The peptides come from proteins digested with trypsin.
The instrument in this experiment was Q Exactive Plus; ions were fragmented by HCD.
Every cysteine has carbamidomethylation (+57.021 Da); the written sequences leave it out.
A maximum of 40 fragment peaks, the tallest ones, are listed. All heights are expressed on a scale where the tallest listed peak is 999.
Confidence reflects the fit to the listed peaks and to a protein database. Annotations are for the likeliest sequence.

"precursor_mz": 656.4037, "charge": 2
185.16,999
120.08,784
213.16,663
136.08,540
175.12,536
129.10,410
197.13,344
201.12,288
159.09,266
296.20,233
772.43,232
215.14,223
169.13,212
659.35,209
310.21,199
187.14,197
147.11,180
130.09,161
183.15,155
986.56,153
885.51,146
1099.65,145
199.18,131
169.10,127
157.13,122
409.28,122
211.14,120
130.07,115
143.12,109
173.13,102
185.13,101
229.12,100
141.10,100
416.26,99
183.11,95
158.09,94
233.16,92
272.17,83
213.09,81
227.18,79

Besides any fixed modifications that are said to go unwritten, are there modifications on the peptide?
No, none to report.

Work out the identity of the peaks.
y1-NH3 = 158.09, y1 = 175.12, a2 = 185.16, b2 = 213.16, b4-H2O = 409.28, y3 = 416.26, y5 = 659.35, y6 = 772.43, y7 = 885.51, y8 = 986.56, y9 = 1099.65

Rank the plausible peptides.
IVLTLLNELQR (near certain)

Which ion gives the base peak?
It is a2 at m/z 185.16: the first 2 residues (IV), charge 1+, minus CO.

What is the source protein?
Probable acetyl-CoA acetyltransferase (phaA, R4YXK8, Candidatus Neomicrothrix), residues 358 to 368.